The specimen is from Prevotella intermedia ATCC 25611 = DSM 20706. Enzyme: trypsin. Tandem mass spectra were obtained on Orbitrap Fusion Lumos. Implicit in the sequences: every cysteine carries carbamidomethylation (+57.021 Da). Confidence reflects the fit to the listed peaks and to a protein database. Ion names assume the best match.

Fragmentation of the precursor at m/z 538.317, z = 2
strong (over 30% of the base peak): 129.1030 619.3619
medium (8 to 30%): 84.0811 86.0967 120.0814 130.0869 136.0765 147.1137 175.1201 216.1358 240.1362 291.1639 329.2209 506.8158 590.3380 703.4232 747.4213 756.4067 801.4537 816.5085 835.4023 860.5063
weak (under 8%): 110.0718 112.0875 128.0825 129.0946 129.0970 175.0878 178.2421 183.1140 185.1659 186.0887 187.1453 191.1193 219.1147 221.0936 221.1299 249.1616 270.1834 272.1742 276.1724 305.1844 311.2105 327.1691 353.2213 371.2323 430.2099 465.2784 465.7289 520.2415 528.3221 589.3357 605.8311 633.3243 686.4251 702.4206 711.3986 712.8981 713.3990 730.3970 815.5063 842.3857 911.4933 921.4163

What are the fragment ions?
| m/z | ion |
|---|---|
| 619.3619 | y5 |
| 860.5063 | y7 |
| 175.1201 | y1 |
| 86.0967 | imm L/I |
| 136.0765 | imm Y |
| 747.4213 | y6 |
| 216.1358 | b2 |
| 84.0811 | imm K-NH3 |
| 329.2209 | b3 |
| 730.3970 | y6-NH3 |
| 311.2105 | b3-H2O |
| 112.0875 | imm R-NH3 |

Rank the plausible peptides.
SKIQPYLAR (near certain)
Apparently also in the isolation window: EKLIANVSAK (2+, m/z 536.82): y1 147.1137, y3 305.1844, b3 371.2323, y6 589.3357, y7 702.4206, y8 815.5063